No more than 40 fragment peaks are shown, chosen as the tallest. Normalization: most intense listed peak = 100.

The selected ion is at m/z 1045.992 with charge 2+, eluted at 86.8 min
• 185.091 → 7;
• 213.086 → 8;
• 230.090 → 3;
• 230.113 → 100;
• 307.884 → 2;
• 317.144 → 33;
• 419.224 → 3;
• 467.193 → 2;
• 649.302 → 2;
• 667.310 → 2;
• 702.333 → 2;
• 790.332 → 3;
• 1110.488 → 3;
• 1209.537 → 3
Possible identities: {"AMYTLSAQDEVFSLAFSPN": "very likely, 90%"}
Modifications: none | Theoretical neutral mass: 2089.9667 Da | Intensity explained: 91% | Bond coverage: 5 of 18 | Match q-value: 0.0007 | Protein match: Small ribosomal subunit protein RACK1 (ASC1, P38011) | Neutral mass: 2089.969 Da | Specificity: one end was not made by the enzyme | Residues whose order the peaks leave open: A1-T4, L5-S6, A7-V11, F12-F16, P18-N19
Assignments: 230.113 y2 | 317.144 y3 | 213.086 y2-NH3 | 185.091 int SP | 1209.537 b11 | 667.310 b6 | 467.193 b4 | 649.302 b6-H2O

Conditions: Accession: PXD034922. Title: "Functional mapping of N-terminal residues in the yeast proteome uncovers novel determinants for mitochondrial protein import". The biological source of the sample is Saccharomyces cerevisiae. Recorded for this sample: strain: BY4741; material: cells; genotype: ARD1-protein A tagged; treatment: bait Ard1p (NatA); extract: IgG affinity purification of translating ribosomes (sel-TRAP). The enzyme used for digestion was trypsin. These are HCD spectra acquired on Q Exactive.